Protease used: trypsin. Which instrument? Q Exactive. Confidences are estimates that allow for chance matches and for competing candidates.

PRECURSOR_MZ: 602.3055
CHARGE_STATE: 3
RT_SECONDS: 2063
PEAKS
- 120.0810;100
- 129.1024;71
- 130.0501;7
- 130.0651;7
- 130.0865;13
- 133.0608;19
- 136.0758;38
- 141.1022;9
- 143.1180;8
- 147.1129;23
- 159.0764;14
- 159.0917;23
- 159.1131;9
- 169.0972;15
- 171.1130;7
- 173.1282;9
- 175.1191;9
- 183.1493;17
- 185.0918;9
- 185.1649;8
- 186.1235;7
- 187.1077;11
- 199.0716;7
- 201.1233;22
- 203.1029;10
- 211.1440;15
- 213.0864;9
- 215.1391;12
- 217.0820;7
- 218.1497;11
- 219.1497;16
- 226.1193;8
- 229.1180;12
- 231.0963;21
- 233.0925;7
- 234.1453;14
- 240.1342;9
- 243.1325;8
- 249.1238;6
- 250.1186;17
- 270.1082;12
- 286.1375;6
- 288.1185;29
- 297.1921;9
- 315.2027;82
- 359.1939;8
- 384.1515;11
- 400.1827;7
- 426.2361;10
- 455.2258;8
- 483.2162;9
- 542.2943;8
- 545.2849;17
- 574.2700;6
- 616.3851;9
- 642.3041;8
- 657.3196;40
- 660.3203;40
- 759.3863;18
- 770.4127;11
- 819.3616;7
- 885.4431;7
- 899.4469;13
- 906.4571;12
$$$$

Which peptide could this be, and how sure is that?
{"KENGLDIEFVDTEPAK": "near certain"}

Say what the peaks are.
120.0810 F immonium; 315.2027 y3; 129.1024 y1-H2O; 660.3203 y6; 657.3196 b6; 147.1129 y1; 201.1233 y2-NH3; 231.0963 internal TE; 759.3863 y7; 169.0972 internal PA; 899.4469 b8; 130.0865 y1-NH3; 215.1391 internal IE-CO; 906.4571 y8; 229.1180 internal LD; 218.1497 y2; 426.2361 y4-H2O; 203.1029 internal TE-CO; 240.1342 b2-H2O; 141.1022 internal PA-CO; 213.0864 internal TE-H2O; 297.1921 y3-H2O; 143.1180 internal GL-CO; 243.1325 internal IE; 542.2943 b5; 642.3041 y6-H2O; 199.0716 internal DT-H2O; 217.0820 internal DT; 400.1827 internal NGLD; 171.1130 internal GL; 286.1375 internal GLD